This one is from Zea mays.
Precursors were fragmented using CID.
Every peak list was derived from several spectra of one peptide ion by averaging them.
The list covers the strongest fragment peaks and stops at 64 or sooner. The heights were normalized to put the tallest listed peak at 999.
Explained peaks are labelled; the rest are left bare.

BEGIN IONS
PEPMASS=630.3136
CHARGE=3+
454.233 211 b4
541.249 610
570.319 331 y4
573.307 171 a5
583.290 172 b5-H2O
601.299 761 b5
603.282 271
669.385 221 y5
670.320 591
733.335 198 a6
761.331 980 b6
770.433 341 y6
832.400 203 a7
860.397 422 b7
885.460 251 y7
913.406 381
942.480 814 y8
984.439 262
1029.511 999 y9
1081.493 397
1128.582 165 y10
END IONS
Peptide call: ERPAFC(+57.02)VSGDTVFYLK
Assignment confidence: 99%
Mods: carbamidomethylation on C6
Elemental formula: C86H129N21O25S
Calculated monoisotopic mass: 1887.9189 Da